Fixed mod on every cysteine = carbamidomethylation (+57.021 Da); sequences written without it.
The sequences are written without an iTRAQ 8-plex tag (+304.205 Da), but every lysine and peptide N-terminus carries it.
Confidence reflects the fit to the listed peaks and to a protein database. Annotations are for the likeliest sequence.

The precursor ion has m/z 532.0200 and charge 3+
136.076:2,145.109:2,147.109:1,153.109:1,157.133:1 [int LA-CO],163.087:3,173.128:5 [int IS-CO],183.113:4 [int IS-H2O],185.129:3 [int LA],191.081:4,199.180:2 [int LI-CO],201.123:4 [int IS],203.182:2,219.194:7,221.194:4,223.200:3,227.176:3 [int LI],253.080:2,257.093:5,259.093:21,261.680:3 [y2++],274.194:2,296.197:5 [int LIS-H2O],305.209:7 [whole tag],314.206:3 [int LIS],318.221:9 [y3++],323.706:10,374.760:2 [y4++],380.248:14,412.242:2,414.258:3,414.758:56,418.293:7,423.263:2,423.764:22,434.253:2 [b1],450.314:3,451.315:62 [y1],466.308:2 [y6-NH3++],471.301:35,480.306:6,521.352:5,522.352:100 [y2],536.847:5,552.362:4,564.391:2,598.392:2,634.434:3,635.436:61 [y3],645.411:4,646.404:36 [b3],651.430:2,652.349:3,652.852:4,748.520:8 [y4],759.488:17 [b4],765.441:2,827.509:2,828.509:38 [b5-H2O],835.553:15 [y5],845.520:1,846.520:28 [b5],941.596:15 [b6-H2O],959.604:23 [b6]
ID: EVLISILAK [secure, 99%]
Molecular formula: C60[13C]14H132N16[15N]2O19
Error: +3.5 ppm
Share of listed intensity explained: 64%
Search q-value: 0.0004
Protein match: Translocator of the inner chloroplast envelope membrane 110k (Tic110, B7GEF3)
Protein positions: 533-541
Observed mass: 1593.038 Da
Residues the ladder does not order: V2-L3

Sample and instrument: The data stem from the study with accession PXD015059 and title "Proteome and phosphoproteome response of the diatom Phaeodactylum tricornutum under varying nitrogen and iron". Sample: Phaeodactylum tricornutum. Sample conditions: material: cells. For digestion, trypsin was used. Acquired on LTQ Orbitrap Velos.